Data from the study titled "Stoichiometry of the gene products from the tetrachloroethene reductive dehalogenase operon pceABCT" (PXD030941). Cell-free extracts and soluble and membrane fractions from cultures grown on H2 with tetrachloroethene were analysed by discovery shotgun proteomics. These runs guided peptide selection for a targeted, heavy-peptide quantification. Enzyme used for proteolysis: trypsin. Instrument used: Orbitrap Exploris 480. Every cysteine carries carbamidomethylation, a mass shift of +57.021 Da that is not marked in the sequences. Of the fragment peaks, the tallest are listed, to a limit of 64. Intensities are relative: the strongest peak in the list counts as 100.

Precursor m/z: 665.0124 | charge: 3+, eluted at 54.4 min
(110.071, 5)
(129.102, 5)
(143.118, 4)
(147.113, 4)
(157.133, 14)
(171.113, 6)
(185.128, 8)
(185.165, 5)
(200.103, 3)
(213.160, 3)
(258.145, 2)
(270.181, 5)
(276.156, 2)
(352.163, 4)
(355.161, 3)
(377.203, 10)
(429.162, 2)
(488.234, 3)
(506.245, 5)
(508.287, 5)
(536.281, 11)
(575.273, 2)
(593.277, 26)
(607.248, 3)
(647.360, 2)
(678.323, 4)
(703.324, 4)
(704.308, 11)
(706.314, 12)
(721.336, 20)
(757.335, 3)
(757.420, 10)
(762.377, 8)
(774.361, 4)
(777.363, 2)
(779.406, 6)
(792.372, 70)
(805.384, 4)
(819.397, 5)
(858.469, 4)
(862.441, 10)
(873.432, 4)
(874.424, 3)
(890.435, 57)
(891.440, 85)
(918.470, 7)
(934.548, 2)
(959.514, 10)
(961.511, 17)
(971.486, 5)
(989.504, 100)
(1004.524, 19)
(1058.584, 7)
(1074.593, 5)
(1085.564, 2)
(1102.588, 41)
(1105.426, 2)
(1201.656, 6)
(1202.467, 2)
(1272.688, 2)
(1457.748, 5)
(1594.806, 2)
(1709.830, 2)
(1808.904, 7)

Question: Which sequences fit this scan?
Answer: {"ALVDHPEQVLVAQSETEK": "firm"}

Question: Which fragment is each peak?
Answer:
989.50,b9
891.44,y8
792.37,y7
890.44,b8
1102.59,b10
593.28,y5
721.34,y6
1004.52,y9
961.51,a9
157.13,a2
704.31,y6-NH3
536.28,b5
862.44,a8
377.20,y3
185.13,b2
762.38,b7
1808.90,y16
171.11,internal-VA
1201.66,b11
185.17,internal-LV-CO
1457.75,y13
110.07,imm(H)
1074.59,a10
506.25,y4
129.10,y1-H2O
971.49,b9-H2O
508.29,a5
352.16,y6-H2O^2+
703.32,y6-H2O
774.36,y7-H2O
143.12,internal-VA-CO
147.11,y1
873.43,y8-H2O
200.10,internal-AQ
213.16,internal-LV
355.16,internal-PEQ
488.23,y4-H2O
258.15,y2-H2O
276.16,y2
1272.69,b12
1594.81,y14
1709.83,y15
1085.56,b10-NH3

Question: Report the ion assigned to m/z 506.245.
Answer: That's y4 at m/z 506.245, in other words the last 4 residues (ETEK), charge 1+.

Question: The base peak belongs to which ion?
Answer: At m/z 989.504: b9, corresponding to the first 9 residues (ALVDHPEQV), charge 1+.